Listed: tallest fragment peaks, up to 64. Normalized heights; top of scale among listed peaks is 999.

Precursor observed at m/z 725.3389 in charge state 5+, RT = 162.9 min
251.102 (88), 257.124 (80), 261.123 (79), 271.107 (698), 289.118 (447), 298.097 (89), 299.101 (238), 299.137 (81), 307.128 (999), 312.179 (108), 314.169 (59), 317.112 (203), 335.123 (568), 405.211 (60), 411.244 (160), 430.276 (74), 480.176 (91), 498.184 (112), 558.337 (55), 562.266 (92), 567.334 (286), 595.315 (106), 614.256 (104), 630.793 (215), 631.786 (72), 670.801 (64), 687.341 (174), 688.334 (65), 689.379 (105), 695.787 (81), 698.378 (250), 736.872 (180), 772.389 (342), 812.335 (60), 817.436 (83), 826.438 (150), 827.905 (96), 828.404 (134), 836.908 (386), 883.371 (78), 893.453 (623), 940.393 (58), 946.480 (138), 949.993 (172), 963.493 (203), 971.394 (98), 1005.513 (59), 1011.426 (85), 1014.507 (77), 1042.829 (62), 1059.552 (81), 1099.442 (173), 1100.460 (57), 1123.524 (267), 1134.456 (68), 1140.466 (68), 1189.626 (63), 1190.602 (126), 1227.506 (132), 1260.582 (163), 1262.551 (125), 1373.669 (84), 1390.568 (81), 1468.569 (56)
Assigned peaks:
312.179 → y2 +HR
411.244 → y3 +V
567.334 → y5 +GV
698.378 → y6 +M
826.438 → y7 +Q
963.493 → y8 +H
1123.524 → y9 +C(cam)
562.266 → y9++
1260.582 → y10 +H
630.793 → y10++
1373.669 → y11 +L
687.341 → y11++
736.872 → y12++ +V
772.389 → y13++ +A
836.908 → y14++ +E
893.453 → y15++ +L
949.993 → y16++ +I
335.123 → b2 +(ac)-EY
498.184 → b3 +Y
1468.569 → b12
405.211 → y7-NH3++
946.480 → y8-NH3
827.905 → y14-H2O++
828.404 → y14-NH3++
1005.513 → y17-NH3++
317.112 → b2-H2O
480.176 → b3-H2O
307.128 → a2
251.102 → int. YS
257.124 → int. QQ
298.097 → int. HC(cam)
314.169 → int. LEA
Candidates, best first:
- (ac)-EYYSEADASHC(cam)IQQILEAVLHC(cam)HQMGVVHR, 0.85
- other, 0.15
Chemical formula: C155H236N46O49S3
Share of listed intensity explained: 63%
Backbone bonds with an ion: 17 of 29
Neutral mass: 3621.658 Da

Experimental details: This one is from Mus musculus. Sample conditions: material: whole brain lysate immunoprecipitate; treatment: anti-Gαo IP, GDP; dose: 100 µM nucleotide; extract: gel plug in-gel tryptic digest. Protein digestion was performed with trypsin. Data acquired on Q Exactive Plus.